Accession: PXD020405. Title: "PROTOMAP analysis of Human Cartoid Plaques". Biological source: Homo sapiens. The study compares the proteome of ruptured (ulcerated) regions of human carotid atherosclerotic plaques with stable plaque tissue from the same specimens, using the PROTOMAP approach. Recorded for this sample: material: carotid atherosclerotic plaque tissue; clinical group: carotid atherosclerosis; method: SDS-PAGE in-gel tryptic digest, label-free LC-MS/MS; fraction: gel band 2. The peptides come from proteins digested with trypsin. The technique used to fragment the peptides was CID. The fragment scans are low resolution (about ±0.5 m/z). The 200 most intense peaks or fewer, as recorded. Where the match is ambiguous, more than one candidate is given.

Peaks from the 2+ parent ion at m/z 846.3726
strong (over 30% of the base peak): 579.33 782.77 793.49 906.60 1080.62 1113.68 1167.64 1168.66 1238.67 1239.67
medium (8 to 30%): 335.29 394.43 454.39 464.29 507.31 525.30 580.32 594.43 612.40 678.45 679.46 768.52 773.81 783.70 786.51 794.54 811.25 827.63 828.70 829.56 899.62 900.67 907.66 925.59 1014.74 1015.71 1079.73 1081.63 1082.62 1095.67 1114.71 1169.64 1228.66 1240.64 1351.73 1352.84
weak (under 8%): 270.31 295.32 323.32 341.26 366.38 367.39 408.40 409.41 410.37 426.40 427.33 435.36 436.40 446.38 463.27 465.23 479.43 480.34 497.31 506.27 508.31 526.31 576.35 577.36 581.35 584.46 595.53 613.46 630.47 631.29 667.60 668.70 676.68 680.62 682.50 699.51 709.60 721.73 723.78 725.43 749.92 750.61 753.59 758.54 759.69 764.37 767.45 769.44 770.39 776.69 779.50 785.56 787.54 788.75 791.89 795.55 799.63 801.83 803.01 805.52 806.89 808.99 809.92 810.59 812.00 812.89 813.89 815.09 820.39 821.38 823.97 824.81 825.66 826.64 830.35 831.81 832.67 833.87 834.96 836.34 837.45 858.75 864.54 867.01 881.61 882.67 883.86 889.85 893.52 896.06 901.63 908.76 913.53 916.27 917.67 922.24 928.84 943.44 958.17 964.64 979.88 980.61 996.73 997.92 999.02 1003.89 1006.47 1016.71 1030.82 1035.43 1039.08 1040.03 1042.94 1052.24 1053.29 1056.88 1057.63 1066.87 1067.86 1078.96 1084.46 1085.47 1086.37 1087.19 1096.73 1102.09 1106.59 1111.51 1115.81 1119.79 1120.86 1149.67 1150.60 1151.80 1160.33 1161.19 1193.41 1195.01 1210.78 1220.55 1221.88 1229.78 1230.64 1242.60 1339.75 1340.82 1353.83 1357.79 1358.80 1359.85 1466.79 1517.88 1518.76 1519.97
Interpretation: AGPDLASC(pam)LDVDEC(cam)R, probability 90%
Chemical formula: C67H110N20O27S2 | Mass error: +0.9 ppm | Explained intensity: 62% | Backbone bonds with an ion: 13 of 14 | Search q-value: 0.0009 | Species: Homo sapiens | Neutral mass: 1690.731 Da
What each peak is: y2 335.29, y3 464.29, y4 579.33, y5 678.45, y6 793.49, y7 906.60, y8 1080.62, y9 1167.64, y10 1238.67, y11 1351.73, y12 1466.79, y13++ 782.77, y14++ 811.25, b4 341.26, b5 454.39, b6 525.30, b7 612.40, b8 786.51, b9 899.62, b10 1014.74, b11 1113.68, b12 1228.66, b13 1357.79, b4-H2O 323.32, b5-H2O 436.40, b6-H2O 507.31, b7-H2O 594.43, b8-H2O 768.52, b9-H2O 881.61, b11-H2O 1095.67, b13-H2O 1339.75, a5 426.40, y3 M+1 465.23, b6-H2O M+1 508.31, b6 M+1 526.31, y4 M+1 580.32, b7-H2O M+1 595.53, b7 M+1 613.46, y5 M+1 679.46, b8 M+1 787.54, y6 M+1 794.54, b9-H2O M+1 882.67, b9 M+1 900.67, y7 M+1 907.66, b10 M+1 1015.71, y8 M+1 1081.63, b11-H2O M+1 1096.73, b11 M+1 1114.71, y9 M+1 1168.66, b12 M+1 1229.78, y10 M+1 1239.67, b13 M+1 1358.80